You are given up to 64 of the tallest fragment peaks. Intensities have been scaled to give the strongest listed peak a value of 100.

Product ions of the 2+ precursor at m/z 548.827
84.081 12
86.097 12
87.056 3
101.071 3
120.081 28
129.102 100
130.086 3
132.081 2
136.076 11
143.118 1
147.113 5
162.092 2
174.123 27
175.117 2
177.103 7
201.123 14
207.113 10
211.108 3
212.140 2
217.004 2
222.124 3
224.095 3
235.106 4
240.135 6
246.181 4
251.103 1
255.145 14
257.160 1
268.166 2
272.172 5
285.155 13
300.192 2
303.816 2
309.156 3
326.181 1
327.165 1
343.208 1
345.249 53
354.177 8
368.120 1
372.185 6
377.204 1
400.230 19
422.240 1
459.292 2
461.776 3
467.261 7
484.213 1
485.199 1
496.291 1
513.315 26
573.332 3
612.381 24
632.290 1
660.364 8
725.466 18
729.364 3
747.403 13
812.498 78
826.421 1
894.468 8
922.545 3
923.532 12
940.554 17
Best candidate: [+57.0215]-VQSLVLGAPR
Assignment confidence: 90%
Could also be: none close
Mods: carbamidomethylation on the N-terminus; Formula: C48H85N15O14; Calculated mass: 1095.6400 Da; Matched intensity: 61%; Backbone bonds with an ion: 9 of 9; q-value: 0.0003; Measured neutral mass: 1095.639 Da
Fragment ions: [(86.097, "imm. L/I"), (101.071, "imm. Q"), (129.102, "a_1"), (175.117, "y_1"), (201.123, "int SL"), (255.145, "y_2-NH3"), (257.160, "y_5(2+)"), (272.172, "y_2"), (285.155, "b_2"), (300.192, "int SLV"), (326.181, "y_3-NH3"), (343.208, "y_3"), (354.177, "b_3-H2O"), (372.185, "b_3"), (400.230, "y_4"), (461.776, "y_9-H2O(2+)"), (467.261, "b_4-H2O"), (496.291, "y_5-NH3"), (513.315, "y_5"), (612.381, "y_6"), (725.466, "y_7"), (812.498, "y_8"), (923.532, "y_9-NH3"), (940.554, "y_9")]

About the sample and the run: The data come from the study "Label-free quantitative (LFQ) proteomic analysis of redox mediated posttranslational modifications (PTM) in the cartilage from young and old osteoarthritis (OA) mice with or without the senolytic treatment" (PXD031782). The sample material stems from Mus musculus. Sample details: strain: C57BL/6; material: knee joint cartilage; health: osteoarthritis (anterior cruciate ligament transection). The protease here was trypsin. These spectra were measured on Q Exactive HF.